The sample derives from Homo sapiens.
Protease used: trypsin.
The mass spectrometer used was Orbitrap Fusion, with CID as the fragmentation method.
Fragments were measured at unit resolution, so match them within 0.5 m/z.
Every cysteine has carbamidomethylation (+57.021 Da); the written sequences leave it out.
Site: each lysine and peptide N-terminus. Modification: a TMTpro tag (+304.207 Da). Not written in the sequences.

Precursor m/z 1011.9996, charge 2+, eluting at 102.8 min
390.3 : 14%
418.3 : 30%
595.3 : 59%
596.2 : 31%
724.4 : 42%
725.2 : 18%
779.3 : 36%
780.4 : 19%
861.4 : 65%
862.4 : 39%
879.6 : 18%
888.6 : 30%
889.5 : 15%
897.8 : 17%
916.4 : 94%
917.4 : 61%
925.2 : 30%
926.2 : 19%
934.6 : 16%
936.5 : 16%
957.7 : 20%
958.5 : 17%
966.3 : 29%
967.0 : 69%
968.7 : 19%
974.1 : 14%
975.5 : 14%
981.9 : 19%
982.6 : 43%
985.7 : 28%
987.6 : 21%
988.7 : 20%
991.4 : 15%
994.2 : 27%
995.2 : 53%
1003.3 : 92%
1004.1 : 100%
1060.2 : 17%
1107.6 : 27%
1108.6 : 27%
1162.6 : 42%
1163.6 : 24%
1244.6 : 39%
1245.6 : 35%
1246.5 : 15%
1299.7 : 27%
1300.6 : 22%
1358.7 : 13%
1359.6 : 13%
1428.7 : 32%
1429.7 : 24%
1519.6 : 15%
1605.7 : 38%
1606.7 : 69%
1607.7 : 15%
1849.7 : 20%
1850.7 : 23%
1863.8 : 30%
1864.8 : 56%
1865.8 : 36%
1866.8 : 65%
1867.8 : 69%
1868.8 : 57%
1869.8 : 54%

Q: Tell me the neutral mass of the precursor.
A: Neutral mass = 2 × (m/z − 1.00728) = 2021.985 Da.

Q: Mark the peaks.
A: [(595.3, "y4"), (724.4, "y5"), (861.4, "y6"), (1107.6, "y8"), (1244.6, "y9"), (1358.7, "y10"), (1605.7, "y12"), (418.3, "b1"), (779.3, "b4"), (916.4, "b5"), (1162.6, "b7"), (1299.7, "b8"), (1428.7, "b9"), (991.4, "y7-NH3"), (390.3, "a1"), (1003.3, "precursor-H2O^2+"), (725.2, "y5 isotope"), (780.4, "b4 isotope"), (862.4, "y6 isotope"), (917.4, "b5 isotope"), (1163.6, "b7 isotope"), (1245.6, "y9 isotope"), (1300.6, "b8 isotope"), (1359.6, "y10 isotope"), (1429.7, "b9 isotope")]

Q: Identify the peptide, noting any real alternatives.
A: LSCNHVFHEFCIR
Posterior probability: 0.99

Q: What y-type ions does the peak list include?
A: y4, y5, y6, y8, y9, y10 and y12.

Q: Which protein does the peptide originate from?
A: E3 ubiquitin ligase RNF121 (RNF121, Q9H920), residues 249 to 261 (other genes whose proteins hold it: 1).

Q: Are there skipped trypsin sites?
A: None were missed.